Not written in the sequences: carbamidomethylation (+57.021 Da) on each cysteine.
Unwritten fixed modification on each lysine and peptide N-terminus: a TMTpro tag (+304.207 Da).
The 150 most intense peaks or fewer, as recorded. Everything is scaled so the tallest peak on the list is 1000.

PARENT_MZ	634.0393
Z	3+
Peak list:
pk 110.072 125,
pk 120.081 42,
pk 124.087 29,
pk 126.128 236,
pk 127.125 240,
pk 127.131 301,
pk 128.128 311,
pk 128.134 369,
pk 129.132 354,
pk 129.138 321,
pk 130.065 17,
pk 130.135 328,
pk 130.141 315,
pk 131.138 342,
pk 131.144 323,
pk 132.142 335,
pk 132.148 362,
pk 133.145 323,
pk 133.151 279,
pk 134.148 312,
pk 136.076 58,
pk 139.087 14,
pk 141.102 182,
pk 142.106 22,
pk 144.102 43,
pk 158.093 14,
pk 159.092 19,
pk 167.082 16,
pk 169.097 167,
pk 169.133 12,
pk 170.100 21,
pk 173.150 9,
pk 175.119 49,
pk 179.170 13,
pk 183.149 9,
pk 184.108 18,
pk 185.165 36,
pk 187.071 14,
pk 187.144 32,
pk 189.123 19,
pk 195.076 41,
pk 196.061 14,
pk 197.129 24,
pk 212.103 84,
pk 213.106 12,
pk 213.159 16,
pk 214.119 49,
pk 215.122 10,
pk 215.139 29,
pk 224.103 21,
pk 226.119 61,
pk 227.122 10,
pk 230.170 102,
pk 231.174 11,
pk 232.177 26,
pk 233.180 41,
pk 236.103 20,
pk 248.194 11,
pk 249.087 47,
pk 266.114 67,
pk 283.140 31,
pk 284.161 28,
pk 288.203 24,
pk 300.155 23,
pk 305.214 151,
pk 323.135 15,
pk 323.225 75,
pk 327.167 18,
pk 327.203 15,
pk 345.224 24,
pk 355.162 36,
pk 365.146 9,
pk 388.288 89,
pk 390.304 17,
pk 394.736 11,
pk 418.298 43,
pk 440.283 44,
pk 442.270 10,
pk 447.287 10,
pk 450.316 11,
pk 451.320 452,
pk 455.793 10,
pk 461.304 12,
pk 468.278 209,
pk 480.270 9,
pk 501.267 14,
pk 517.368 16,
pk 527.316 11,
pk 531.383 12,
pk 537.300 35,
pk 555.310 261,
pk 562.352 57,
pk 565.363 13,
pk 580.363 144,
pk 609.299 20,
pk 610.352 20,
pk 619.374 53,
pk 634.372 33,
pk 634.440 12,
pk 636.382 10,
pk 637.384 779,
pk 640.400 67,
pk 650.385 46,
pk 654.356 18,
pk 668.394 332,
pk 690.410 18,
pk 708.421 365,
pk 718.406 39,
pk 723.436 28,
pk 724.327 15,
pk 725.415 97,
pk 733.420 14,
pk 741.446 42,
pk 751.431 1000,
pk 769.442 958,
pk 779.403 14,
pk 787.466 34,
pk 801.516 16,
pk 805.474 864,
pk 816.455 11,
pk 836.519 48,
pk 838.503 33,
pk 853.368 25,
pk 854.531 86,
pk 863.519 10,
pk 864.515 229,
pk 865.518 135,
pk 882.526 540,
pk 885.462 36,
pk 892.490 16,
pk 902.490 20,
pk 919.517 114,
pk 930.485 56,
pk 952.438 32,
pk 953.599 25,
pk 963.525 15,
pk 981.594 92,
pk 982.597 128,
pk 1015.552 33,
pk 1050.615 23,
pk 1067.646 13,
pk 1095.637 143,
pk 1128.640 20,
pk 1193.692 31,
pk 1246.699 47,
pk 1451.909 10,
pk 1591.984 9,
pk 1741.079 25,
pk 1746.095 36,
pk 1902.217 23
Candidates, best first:
  YSLTLVNPAGEK	confident
Modifications: only the fixed ones
Formula: C74[13C]14H144N16[15N]4O25
Calculated monoisotopic mass: 1899.0963 Da
Mass error: -0.1 ppm
Matched intensity: 85%
Cleavages seen: 11 of 11
Taxon: Python bivittatus
Residues whose order the peaks leave open: none
Ions assigned: 126.128 [reporter ion] | 127.125 [reporter ion] | 127.131 [reporter ion] | 128.128 [reporter ion] | 128.134 [reporter ion] | 129.132 [reporter ion] | 129.138 [reporter ion] | 130.135 [reporter ion] | 130.141 [reporter ion] | 131.138 [reporter ion] | 131.144 [reporter ion] | 132.142 [reporter ion] | 132.148 [reporter ion] | 133.145 [reporter ion] | 133.151 [reporter ion] | 134.148 [reporter ion] | 136.076 [Y immonium] | 141.102 [int PA-CO] | 142.106 [int PA-CO isotope] | 169.097 [int PA] | 170.100 [int PA isotope] | 184.108 [int NP-CO] | 185.165 [int LV-CO] | 187.071 [int GE] | 187.144 [int LT-CO] | 197.129 [int LT-H2O] | 212.103 [int NP] | 213.106 [int NP isotope] | 213.159 [int LV] | 214.119 [int VN] | 215.122 [int VN isotope] | 215.139 [int LT] | 226.119 [int PAG] | 227.122 [int PAG isotope] | 283.140 [int NPA] | 305.214 [tag ion] | 327.203 [int LVN] | 355.162 [int PAGE] | 440.283 [a1] | 451.320 [y1] | 468.278 [b1] | 527.316 [a2] | 537.300 [b2-H2O] | 555.310 [b2] | 562.352 [y2-H2O] | 580.363 [y2] | 619.374 [y3-H2O] | 637.384 [y3] | 640.400 [a3] | 650.385 [b3-H2O] | 668.394 [b3] | 690.410 [y4-H2O] | 708.421 [y4] | 741.446 [a4] | 751.431 [b4-H2O] | 769.442 [b4] | 787.466 [y5-H2O] | 805.474 [y5] | 854.531 [a5] | 864.515 [b5-H2O] | 865.518 [b5-H2O isotope] | 882.526 [b5] | 902.490 [y6-NH3] | 919.517 [y6] | 953.599 [a6] | 981.594 [b6] | 1067.646 [a7] | 1095.637 [b7] | 1246.699 [b9-NH3]

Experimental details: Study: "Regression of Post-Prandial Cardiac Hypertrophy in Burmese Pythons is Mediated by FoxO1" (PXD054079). Organism: Python bivittatus. Sample conditions: material: heart ventricle tissue; mixed: pooled feeding timepoints (TMT multiplex). The proteins were cleaved with trypsin. Instrument: Q Exactive HF-X. Peaks come from MaxQuant's processed lists, in which most multiply charged fragments are given as 1+.